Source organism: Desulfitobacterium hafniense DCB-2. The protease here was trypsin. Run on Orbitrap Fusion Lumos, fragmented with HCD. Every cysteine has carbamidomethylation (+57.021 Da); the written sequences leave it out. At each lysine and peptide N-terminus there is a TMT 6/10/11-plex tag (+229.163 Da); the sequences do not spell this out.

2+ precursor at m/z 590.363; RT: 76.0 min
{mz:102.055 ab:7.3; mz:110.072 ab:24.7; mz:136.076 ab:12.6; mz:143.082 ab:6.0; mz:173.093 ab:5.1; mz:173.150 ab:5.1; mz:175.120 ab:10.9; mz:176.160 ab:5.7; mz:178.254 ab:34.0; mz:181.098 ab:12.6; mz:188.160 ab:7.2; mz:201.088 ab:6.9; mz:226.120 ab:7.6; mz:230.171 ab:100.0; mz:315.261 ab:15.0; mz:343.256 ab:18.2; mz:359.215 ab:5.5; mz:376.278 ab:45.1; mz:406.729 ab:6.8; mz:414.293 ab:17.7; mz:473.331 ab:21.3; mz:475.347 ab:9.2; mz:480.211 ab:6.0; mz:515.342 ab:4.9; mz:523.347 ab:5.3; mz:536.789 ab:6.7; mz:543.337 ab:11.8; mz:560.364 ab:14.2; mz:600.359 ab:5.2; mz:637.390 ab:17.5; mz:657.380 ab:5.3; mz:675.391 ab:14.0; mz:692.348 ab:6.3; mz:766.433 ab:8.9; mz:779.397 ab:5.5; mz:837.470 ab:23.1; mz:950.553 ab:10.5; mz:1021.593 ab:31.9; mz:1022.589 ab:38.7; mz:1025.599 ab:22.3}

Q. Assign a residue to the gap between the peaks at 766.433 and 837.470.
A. The two peaks differ by 71.037; this matches alanine (A), residue mass 71.037.

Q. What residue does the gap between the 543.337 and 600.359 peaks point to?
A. The interval measures 57.022 and matches glycine (G), residue mass 57.021.

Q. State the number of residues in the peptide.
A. Residue count: 7.

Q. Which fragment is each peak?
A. 102.055 -> imm. E; 230.171 -> cleaved tag; 315.261 -> a1; 343.256 -> b1; 376.278 -> y1; 414.293 -> b2; 515.342 -> a3; 523.347 -> y2; 543.337 -> b3; 600.359 -> b4; 637.390 -> y4; 657.380 -> b5; 766.433 -> y5; 837.470 -> y6

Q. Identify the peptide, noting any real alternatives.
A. LAEGGFK
Confidence: very strong, 99%

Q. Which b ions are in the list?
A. b1, b2, b3, b4 and b5.

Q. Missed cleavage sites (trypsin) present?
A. Zero.

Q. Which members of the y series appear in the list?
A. y1, y2, y4, y5 and y6.

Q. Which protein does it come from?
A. Alanine--glyoxylate transaminase (Dhaf_4850, B8G0A9), residues 124 to 130.